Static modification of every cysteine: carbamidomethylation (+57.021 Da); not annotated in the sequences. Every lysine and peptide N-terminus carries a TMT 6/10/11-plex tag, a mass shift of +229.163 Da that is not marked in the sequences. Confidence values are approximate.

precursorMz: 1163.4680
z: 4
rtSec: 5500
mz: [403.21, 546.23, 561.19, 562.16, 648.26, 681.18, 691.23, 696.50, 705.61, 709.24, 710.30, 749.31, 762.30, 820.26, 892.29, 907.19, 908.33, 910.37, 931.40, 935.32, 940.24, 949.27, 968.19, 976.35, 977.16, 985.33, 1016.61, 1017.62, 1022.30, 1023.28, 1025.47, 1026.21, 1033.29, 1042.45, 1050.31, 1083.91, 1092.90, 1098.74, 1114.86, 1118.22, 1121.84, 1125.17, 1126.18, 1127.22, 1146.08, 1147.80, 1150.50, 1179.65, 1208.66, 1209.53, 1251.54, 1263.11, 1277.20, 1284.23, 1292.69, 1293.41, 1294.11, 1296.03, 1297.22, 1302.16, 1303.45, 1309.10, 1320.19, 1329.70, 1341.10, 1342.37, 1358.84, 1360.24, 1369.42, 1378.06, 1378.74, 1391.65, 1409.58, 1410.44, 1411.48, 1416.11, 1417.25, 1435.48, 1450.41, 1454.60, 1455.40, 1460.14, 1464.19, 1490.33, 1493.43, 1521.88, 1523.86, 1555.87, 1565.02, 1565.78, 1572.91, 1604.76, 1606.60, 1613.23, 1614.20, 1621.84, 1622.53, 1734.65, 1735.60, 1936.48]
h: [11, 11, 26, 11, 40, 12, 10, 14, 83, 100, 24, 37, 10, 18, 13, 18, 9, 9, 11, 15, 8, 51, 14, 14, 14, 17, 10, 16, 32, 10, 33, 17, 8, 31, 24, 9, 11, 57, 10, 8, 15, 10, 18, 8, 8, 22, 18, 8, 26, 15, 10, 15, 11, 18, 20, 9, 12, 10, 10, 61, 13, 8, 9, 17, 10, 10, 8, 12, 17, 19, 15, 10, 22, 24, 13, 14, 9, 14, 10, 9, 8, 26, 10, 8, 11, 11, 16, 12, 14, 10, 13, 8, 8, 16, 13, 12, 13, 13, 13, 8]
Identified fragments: y3 +EVR (403.21); y5 +GT (561.19); y6 +S (648.26); y7 +T (749.31); y8 +A (820.26); y9 +D (935.32); y10 +D (1050.31); y13 +PFD (1409.58); y13 2+ (705.61); y14 2+ +N (762.30); y18 2+ (949.27); y23 2+ (1179.65); y26 2+ +NPF (1358.84); y29 2+ +ESN (1523.86); b3 +TQS (546.23); b4 +Y (709.24); b6 +PT (907.19); b7 +D (1022.30); b8 +W (1208.66); b10 +S[Phospho]D (1490.33); b12 +DE (1734.65); b15 2+ +SNN (1025.47); b21 2+ (1342.37); b22 2+ +A (1378.06); b4-H2O (691.23); b21-H3PO4 2+ (1293.41); b24-H2O 2+ (1454.60); y5 isotope (562.16); b4 isotope (710.30); b6 isotope (908.33); b7 isotope (1023.28); b8 isotope (1209.53); y13 isotope (1410.44); b12 isotope (1735.60)
Peptide: TQSYPTDWS[Phospho]DDESNNPFSSTDANGDSNPFDDDATSGTEVR
Confidence: very low, 35%
Other contenders: TQSYPTDWSDDES[Phospho]NNPFSSTDANGDSNPFDDDATSGTEVR (very low, 35%); TQSYPTDWSDDESNNPFSS[Phospho]TDANGDSNPFDDDATSGTEVR (very low, 10%); TQSYPTDWSDDESNNPFS[Phospho]STDANGDSNPFDDDATSGTEVR (very low, 10%)
Localization is not certain.
From protein: Protein kinase C and casein kinase substrate in neurons protein 2 (PACSIN2, Q9UNF0)
Protein positions: 391-430
Taxon: Homo sapiens

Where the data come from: The sample was sourced from Homo sapiens. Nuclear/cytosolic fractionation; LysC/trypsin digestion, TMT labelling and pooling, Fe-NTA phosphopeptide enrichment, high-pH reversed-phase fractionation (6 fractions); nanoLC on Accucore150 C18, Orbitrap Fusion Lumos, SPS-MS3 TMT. Conditions of this sample: strain: HEK293T; material: cells; extract: phosphopeptide enrichment (Fe-NTA); fraction: 3. The protein sample was treated with trypsin for digestion. Acquisition: CID on Orbitrap Fusion Lumos. Fragments were measured at unit resolution, so match them within 0.5 m/z.